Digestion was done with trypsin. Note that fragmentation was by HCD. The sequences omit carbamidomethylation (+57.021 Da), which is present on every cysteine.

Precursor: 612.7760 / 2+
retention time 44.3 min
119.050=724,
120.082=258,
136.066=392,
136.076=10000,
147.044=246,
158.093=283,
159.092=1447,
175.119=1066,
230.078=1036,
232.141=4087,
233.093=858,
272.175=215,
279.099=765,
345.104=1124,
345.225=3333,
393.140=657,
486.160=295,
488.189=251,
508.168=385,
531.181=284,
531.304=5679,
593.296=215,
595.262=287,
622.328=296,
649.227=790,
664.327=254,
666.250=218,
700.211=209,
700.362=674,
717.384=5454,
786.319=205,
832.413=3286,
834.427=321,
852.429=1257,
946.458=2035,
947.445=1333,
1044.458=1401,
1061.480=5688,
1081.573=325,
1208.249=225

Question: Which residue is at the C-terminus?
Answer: The residue is arginine (R).

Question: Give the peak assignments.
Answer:
* 136.076 = imm. Y
* 1061.480 = y(8)
* 531.304 = y(4)
* 717.384 = y(5)
* 232.141 = y(2)
* 345.225 = y(3)
* 832.413 = y(6)
* 946.458 = y(7)
* 159.092 = imm. W
* 1044.458 = y(8)-NH3
* 345.104 = int(N[+0.9840]ND)
* 175.119 = y(1)
* 230.078 = int(N[+0.9840]N)
* 279.099 = b(2)
* 700.362 = y(5)-NH3
* 393.140 = b(3)
* 508.168 = b(4)
* 531.181 = int(N[+0.9840]NDW)
* 158.093 = y(1)-NH3

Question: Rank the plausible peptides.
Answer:
  YN[+0.9840]NDWWIGR (0.99)

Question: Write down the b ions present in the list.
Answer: b2, b3 and b4.

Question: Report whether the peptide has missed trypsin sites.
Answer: No, none.

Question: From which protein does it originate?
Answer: Voltage-dependent L-type calcium channel subunit beta-1 (CACNB1, Q02641), residues 140 to 148 (shared; other genes: 1).